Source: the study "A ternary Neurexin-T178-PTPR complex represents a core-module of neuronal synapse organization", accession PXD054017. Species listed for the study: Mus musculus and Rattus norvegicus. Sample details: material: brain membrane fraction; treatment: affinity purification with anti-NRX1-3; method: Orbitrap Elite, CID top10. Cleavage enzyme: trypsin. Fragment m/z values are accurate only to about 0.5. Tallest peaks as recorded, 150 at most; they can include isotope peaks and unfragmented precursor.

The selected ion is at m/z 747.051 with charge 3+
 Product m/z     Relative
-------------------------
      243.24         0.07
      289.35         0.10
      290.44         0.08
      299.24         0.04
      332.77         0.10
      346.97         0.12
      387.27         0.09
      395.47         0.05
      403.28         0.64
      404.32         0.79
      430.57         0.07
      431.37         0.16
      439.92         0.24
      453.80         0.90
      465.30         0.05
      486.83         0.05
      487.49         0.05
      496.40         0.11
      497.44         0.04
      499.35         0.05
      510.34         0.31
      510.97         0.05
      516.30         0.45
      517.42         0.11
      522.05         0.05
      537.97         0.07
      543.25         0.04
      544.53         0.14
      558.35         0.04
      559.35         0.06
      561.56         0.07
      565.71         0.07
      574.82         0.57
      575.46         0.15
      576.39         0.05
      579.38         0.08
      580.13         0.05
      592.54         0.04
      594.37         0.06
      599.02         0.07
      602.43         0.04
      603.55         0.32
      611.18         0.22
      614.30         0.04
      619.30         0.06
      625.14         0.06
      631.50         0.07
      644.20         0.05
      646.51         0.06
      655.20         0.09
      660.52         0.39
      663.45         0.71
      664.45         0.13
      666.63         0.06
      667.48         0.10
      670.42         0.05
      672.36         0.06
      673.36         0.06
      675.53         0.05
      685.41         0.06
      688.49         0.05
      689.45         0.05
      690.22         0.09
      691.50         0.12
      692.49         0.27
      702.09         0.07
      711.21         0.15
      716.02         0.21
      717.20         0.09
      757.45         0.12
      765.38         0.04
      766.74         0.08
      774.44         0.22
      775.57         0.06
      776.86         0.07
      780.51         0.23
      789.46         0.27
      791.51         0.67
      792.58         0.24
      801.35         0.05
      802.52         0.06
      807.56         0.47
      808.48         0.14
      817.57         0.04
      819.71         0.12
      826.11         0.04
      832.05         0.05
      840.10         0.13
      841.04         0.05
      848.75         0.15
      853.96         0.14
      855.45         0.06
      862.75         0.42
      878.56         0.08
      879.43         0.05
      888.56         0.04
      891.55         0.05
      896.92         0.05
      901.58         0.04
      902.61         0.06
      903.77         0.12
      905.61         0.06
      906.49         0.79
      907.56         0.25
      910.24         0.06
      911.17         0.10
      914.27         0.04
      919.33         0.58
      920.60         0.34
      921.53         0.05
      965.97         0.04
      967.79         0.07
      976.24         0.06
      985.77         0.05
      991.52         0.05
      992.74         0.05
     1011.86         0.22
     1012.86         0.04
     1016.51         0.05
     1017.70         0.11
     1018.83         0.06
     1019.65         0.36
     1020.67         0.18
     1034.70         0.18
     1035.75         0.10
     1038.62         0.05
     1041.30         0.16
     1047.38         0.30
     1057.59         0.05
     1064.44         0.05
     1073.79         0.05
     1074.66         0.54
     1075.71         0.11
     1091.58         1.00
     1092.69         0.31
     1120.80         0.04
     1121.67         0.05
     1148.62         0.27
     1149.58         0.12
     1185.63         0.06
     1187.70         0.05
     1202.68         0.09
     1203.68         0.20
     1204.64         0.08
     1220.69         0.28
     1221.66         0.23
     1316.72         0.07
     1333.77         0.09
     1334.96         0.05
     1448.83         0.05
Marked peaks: no ion series assigned
Match: no reliable match
Precursor neutral mass: 2238.131 Da